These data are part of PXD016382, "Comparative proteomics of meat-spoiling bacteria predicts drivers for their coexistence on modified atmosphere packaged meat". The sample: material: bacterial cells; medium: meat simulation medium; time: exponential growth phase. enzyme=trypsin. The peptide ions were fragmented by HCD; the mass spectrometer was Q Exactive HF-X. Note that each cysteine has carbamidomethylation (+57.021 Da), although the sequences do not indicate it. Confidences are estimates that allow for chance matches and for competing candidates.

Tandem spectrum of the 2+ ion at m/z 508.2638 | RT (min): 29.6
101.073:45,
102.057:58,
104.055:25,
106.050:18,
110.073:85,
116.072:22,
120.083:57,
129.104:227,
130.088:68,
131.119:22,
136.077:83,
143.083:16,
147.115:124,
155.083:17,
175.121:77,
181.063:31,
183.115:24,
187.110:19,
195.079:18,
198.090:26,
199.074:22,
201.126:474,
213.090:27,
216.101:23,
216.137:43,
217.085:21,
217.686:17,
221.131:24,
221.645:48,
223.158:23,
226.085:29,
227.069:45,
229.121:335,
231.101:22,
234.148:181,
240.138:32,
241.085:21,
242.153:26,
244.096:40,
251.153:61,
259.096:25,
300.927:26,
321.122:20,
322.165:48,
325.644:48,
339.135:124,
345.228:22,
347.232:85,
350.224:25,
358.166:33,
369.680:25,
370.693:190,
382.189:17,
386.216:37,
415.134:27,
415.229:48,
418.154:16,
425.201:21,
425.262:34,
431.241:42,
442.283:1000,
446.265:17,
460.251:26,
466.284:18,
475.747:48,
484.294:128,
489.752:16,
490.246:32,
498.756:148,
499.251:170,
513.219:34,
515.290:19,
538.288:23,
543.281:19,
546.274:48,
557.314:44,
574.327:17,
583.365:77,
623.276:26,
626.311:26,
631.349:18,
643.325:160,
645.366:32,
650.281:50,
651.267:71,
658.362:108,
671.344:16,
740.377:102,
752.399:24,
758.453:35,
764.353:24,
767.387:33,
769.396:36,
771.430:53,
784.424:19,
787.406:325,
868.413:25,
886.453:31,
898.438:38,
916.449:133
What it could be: {"VEETDPGIR": "firm"}
Modified residues: none | Molecular formula: C42H70N12O17 | Bonds covered: 7 of 8 | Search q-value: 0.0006 | Source protein: Elongation factor P (efp, A0AAW9K1X3) | Residues: 133-141 | Residues whose order the peaks leave open: G7-I8
Peak labels: y1 (175.121) | y3 (345.228) | y4 (442.283) | y4++ (221.645) | y5 (557.314) | y6 (658.362) | y7 (787.406) | y8 (916.449) | b2 (229.121) | b3 (358.166) | y7-H2O (769.396) | y8-H2O (898.438) | a2 (201.126) | int PG (155.083) | int TD-H2O (199.074) | int DP (213.090) | int TD (217.085) | int ET (231.101) | int EE-H2O (241.085) | int EE (259.096) | immonium E (102.057)
Likely interfering peptide: QDGMVHISK [z=2] - y1 (147.115) | y2 (234.148) | b2 (244.096) | y3 (347.232) | y4 (484.294) | y5 (583.365) | y7 (771.430) | b8 (868.413) | y8 (886.453)